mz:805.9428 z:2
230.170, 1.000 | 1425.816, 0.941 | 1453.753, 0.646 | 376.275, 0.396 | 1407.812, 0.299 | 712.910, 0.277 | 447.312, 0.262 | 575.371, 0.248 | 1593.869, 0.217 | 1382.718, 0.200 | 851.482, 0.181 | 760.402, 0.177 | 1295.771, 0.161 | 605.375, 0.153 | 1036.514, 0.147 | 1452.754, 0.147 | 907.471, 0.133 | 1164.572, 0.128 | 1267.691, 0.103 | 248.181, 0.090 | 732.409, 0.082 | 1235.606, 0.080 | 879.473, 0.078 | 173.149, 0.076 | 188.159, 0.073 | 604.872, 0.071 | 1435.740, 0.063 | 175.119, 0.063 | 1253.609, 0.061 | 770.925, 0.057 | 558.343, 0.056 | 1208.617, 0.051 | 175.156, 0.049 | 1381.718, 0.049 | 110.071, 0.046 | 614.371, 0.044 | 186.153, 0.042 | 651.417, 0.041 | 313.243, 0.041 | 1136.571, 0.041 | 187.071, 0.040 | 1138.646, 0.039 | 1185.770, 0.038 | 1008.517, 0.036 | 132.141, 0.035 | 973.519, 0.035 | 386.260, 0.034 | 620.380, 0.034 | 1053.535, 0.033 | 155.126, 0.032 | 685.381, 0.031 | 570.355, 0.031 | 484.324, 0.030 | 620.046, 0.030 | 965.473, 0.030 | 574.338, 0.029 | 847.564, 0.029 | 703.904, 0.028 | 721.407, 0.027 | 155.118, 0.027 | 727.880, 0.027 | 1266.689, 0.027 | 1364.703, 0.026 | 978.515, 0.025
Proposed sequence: ADESK(+229.16)FEQAK(+229.16) - secure
Modifications: a TMT 6/10/11-plex tag on K5 and a TMT 6/10/11-plex tag on K10
Calculated monoisotopic mass: 1609.8717 Da
Matched intensity: 47%
Bond coverage: 8 of 9
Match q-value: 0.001
Protein: UPF0337 protein SAV0840 (SAV0840, Q99VG5)
Residues: 2-11
Species: Staphylococcus aureus
Measured neutral mass: 1609.871 Da
Order taken from the database: A1-D2
Fragment ions:
230.170, 1.000 = whole tag | 1425.816, 0.941 = unknown | 1453.753, 0.646 = unknown | 376.275, 0.396 = y1 | 1407.812, 0.299 = unknown | 712.910, 0.277 = y8^2 | 447.312, 0.262 = y2 | 575.371, 0.248 = y3 | 1593.869, 0.217 = unknown | 1382.718, 0.200 = unknown | 851.482, 0.181 = y5 | 760.402, 0.177 = b5 | 1295.771, 0.161 = y7 | 605.375, 0.153 = unknown | 1036.514, 0.147 = b7 | 1452.754, 0.147 = unknown | 907.471, 0.133 = b6 | 1164.572, 0.128 = b8 | 1267.691, 0.103 = unknown | 248.181, 0.090 = unknown | 732.409, 0.082 = a5 | 1235.606, 0.080 = b9 | 879.473, 0.078 = a6 | 173.149, 0.076 = unknown | 188.159, 0.073 = unknown | 604.872, 0.071 = y6^2 | 1435.740, 0.063 = unknown | 175.119, 0.063 = unknown | 1253.609, 0.061 = unknown | 770.925, 0.057 = unknown | 558.343, 0.056 = y3-NH3 | 1208.617, 0.051 = unknown | 175.156, 0.049 = unknown | 1381.718, 0.049 = unknown | 110.071, 0.046 = unknown | 614.371, 0.044 = unknown | 186.153, 0.042 = unknown | 651.417, 0.041 = unknown | 313.243, 0.041 = unknown | 1136.571, 0.041 = a8 | 187.071, 0.040 = b2 | 1138.646, 0.039 = unknown | 1185.770, 0.038 = unknown | 1008.517, 0.036 = a7 | 132.141, 0.035 = unknown | 973.519, 0.035 = unknown | 386.260, 0.034 = unknown | 620.380, 0.034 = unknown | 1053.535, 0.033 = unknown | 155.126, 0.032 = unknown | 685.381, 0.031 = unknown | 570.355, 0.031 = unknown | 484.324, 0.030 = unknown | 620.046, 0.030 = unknown | 965.473, 0.030 = unknown | 574.338, 0.029 = int(ESK(+229.16)) | 847.564, 0.029 = unknown | 703.904, 0.028 = y8-H2O^2 | 721.407, 0.027 = int(ESK(+229.16)F) | 155.118, 0.027 = unknown | 727.880, 0.027 = unknown | 1266.689, 0.027 = unknown | 1364.703, 0.026 = unknown | 978.515, 0.025 = unknown

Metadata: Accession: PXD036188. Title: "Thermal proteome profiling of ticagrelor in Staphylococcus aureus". The sample analysed here came from Staphylococcus aureus. Conditions of this sample: tmt mix: ticagrelor doses and temperatures (2D thermal proteome profiling). Cleaved with trypsin. The mass spectrometer was Q Exactive.